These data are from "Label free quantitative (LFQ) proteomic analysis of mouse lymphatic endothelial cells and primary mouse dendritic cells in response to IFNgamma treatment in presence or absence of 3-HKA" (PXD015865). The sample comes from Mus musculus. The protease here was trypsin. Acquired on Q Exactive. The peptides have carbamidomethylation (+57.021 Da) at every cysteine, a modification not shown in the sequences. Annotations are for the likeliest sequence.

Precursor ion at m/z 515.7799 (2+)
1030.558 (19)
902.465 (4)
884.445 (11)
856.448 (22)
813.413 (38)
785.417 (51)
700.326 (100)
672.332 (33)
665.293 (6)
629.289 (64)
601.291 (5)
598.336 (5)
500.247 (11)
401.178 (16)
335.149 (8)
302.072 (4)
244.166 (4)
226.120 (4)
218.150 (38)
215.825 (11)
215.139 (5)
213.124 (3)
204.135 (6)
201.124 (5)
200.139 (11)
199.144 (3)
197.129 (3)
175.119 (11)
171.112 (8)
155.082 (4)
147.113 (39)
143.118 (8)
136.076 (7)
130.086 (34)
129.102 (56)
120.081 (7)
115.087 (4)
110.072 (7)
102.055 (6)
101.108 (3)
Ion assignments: 147.11 is y_1+ +K, 218.15 is y_2+ +A, 401.18 is b_3+ +(+42.01)-RSD, 500.25 is b_4+ +V, 629.29 is b_5+ +E, 700.33 is b_6+ +A, 813.41 is b_7+ +I, 884.45 is b_8+ +A, 129.10 is y_1-H2O+, 130.09 is y_1-NH3+, 200.14 is y_2-H2O+, 201.12 is y_2-NH3+, 601.29 is a_5+, 672.33 is a_6+, 785.42 is a_7+, 856.45 is a_8+, 1030.56 is parent+, 101.11 is immonium K, 102.06 is immonium E
Rank 1: (+42.01)-RSDVEAIAK [about even, 55%]